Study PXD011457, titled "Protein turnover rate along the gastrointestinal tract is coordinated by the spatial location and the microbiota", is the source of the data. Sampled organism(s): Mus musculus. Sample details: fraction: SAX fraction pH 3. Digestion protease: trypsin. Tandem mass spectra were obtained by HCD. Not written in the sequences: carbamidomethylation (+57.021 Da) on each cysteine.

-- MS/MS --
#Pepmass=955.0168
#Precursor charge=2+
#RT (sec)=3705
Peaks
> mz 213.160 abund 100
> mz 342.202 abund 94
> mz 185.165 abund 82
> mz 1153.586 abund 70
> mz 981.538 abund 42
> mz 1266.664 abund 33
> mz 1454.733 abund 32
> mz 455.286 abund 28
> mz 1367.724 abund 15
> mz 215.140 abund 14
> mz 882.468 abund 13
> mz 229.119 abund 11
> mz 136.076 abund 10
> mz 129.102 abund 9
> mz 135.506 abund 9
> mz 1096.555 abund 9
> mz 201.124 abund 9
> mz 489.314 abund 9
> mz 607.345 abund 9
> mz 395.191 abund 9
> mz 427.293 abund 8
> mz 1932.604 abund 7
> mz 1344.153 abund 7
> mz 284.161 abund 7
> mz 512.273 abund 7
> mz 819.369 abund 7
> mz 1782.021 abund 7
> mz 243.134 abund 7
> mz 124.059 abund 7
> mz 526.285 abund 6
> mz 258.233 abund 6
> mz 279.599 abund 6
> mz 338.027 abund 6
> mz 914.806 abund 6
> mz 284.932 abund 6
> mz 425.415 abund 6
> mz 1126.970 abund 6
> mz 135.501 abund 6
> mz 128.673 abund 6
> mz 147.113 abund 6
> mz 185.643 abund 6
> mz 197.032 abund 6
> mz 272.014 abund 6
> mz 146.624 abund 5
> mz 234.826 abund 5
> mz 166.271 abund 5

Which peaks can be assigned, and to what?
147.113: y1, 489.314: y4, 882.468: y7, 981.538: y8, 1096.555: y9, 1153.586: y10, 1266.664: y11, 1367.724: y12, 213.160: b2, 342.202: b3, 455.286: b4, 129.102: y1-18, 185.165: a2, 427.293: a4, 201.124: int(IS), 215.140: int(TI), 229.119: int(VE), 243.134: int(EI), 136.076: immonium Y

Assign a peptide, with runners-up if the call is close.
LVEISTIGDVTYERVSK
Assignment confidence: confident, 99%

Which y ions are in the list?
y1, y4, y7, y8, y9, y10, y11 and y12.

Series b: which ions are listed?
b2, b3 and b4.

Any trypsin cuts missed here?
1, after R14.

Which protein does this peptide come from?
Gastrotropin (Fabp6, P51162), residues 109 to 125.